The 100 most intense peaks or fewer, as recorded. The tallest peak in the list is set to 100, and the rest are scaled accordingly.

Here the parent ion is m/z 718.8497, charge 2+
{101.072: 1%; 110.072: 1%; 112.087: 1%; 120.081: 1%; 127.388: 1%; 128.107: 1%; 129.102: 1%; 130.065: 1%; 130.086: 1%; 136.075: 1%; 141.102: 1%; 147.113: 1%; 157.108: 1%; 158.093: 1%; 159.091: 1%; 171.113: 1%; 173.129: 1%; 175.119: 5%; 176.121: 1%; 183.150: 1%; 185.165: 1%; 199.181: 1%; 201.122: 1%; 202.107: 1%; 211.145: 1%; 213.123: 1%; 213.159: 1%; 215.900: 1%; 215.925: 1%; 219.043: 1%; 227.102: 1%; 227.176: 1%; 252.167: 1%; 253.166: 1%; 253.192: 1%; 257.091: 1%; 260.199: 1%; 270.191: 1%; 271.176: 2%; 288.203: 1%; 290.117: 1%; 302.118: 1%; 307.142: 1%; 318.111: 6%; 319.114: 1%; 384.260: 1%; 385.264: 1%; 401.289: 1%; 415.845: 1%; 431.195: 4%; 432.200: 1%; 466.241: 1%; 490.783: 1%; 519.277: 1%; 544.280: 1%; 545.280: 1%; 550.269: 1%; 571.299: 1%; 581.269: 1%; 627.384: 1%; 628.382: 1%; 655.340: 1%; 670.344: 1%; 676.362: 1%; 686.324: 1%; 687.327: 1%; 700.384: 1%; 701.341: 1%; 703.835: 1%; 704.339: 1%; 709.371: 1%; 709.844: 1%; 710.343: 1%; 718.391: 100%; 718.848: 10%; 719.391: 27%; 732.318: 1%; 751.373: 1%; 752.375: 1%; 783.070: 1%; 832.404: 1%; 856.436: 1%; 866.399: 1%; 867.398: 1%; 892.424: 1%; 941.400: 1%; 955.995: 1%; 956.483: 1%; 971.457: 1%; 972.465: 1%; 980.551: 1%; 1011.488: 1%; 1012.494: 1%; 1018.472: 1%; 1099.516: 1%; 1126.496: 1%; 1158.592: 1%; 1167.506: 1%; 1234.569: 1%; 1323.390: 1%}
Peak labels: imm(Q) at 101.072, imm(R-NH3) at 112.087, imm(Y) at 136.075, y1-H2O at 157.108, y1-NH3 at 158.093, imm(W) at 159.091, y1 at 175.119, y1 13C at 176.121, b2-NH3 at 253.166, b2 at 270.191, y3 at 466.241, b4 at 571.299, y4 at 581.269, b5 at 686.324, b5 13C at 687.327, precursor-H2O++ at 709.844, precursor-NH3++ at 710.343, precursor++ at 718.848, y6 at 751.373, y6 13C at 752.375, b7 at 856.436, y7 at 866.399, y7 13C at 867.398, b8 at 971.457, b8 13C at 972.465, b9 at 1099.516, y9 at 1167.506
Peptide candidates: {"IRWDDGLDQYR": "99%"}
Molecular formula: C63H93N19O20
Error: +0.3 ppm
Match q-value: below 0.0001
Residues whose order the peaks leave open: I1-R2, W3-D4, G6-L7

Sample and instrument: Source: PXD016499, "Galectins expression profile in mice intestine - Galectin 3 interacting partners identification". Source organism: Mus musculus. Experimental condition: strain: C57BL/6; material: jejunum enterocytes. Proteins were subjected to digestion with trypsin. Fragment ions were generated by HCD.